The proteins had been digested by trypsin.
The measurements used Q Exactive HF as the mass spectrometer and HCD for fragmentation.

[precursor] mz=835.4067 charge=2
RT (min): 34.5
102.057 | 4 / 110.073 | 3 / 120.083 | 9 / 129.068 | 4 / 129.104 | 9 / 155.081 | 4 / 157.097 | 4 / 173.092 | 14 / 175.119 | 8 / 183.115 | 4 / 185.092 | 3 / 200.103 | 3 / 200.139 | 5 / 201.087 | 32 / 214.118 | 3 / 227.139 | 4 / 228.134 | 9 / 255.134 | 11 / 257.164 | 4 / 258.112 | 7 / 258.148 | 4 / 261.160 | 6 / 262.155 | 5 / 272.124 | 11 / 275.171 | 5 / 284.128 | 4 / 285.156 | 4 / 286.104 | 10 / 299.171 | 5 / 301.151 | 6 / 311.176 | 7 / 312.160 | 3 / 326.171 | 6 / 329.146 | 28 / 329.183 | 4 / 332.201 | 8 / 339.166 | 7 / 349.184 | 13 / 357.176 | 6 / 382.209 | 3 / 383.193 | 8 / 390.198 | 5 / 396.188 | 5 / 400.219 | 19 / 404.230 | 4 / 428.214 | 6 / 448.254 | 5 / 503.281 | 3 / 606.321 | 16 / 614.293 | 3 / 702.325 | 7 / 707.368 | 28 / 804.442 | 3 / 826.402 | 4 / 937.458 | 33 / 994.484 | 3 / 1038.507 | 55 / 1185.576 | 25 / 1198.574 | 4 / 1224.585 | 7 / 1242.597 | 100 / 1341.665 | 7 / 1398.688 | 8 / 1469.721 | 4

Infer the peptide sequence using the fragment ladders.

Precursor: m/z 835.4067; charge: 2+; neutral mass: 1668.799 Da.

In the y series, reading runs from the C-terminus and begins at water plus a proton (19.018):
y1 175.119: +156.101 = R
y3 349.184: +174.065 = a gap (could be A + C, or S + S, in either order)
y4 448.254: +99.070 = V
y6 606.321: +158.067 = a gap (could be A + S, or G + T, in either order)
y7 707.368: +101.047 = T
y9 937.458: +230.090 = a gap (could be E + T, or M + V, in either order)
y10 1038.507: +101.049 = T
y11 1185.576: +147.069 = F
y12 1242.597: +57.021 = G
y13 1341.665: +99.068 = V
y14 1398.688: +57.023 = G
y15 1469.721: +71.033 = A
What is left from the last y ion to MH+: 200.09 = a gap (could be A + E, in either order)

Take a proton (1.007) as the start and read the b series from the N-terminus:
b2 201.087: +200.080 = a gap (could be A + E, or C + P, in either order)
b3 272.124: +71.037 = A
b4 329.146: +57.022 = G
b5 428.214: +99.068 = V

The steps fix [200.080]AGVGFT[230.090]T[158.067]V[174.065]R, where a mass stands for residues that they leave open.

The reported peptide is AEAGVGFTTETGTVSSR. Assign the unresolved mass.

AE weighs 200.080, for the gap of 200.080.
TE weighs 230.090, for the gap of 230.090.
GT weighs 158.069, for the gap of 158.067.
SS weighs 174.064, for the gap of 174.065.
Peptide mass: 1668.795 Da (calculated).

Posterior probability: 99%
Fragment matches: 120.08 = imm F, 157.10 = int. GV, 173.09 = a2, 175.12 = y1, 201.09 = b2, 214.12 = int. GVG, 228.13 = int. AGV, 272.12 = b3, 285.16 = int. AGVG, 301.15 = a4, 329.15 = b4, 349.18 = y3, 357.18 = int. EAGV, 400.22 = a5, 428.21 = b5, 448.25 = y4, 606.32 = y6, 614.29 = b7-H2O, 707.37 = y7, 826.40 = p-H2O²⁺, 937.46 = y9, 1038.51 = y10, 1185.58 = y11, 1224.59 = y12-H2O, 1242.60 = y12, 1341.67 = y13, 1398.69 = y14, 1469.72 = y15